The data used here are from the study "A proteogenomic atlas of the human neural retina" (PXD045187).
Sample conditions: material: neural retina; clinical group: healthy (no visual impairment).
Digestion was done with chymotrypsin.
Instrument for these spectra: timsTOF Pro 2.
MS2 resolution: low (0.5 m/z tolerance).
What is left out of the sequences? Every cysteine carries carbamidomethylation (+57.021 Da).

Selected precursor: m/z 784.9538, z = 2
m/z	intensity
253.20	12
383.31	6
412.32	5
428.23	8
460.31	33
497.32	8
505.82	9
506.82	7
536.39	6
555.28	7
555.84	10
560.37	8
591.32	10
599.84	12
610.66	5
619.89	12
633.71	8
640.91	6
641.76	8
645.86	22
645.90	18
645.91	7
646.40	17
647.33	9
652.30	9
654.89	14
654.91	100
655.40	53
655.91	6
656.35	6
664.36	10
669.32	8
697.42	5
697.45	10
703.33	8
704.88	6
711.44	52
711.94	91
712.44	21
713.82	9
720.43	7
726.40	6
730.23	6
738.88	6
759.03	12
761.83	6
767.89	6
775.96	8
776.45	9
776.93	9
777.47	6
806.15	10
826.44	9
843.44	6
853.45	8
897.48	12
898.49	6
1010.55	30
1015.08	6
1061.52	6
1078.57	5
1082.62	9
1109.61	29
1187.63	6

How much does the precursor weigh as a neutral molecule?
By the relation M = (m/z − 1.00728) × 2, M is 1567.893 Da.

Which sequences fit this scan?
IRIEANEALVKALE
Estimated probability: 99%

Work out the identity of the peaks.
| m/z | ion |
|---|---|
| 460.31 | y4 |
| 383.31 | b3 +IRI |
| 697.45 | b6 +EAN |
| 826.44 | b7 +E |
| 897.48 | b8 +A |
| 1010.55 | b9 +L |
| 505.82 | b9²⁺ |
| 1109.61 | b10 +V |
| 654.91 | b12²⁺ +KA |
| 711.44 | b13²⁺ +L |
| 726.40 | y7-NH3 |
| 253.20 | b2-NH3 |
| 669.32 | a6 |
| 775.96 | prec-H2O²⁺ |
| 898.49 | b8 isotope |

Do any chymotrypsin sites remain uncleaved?
2 skipped, after L9 and L13.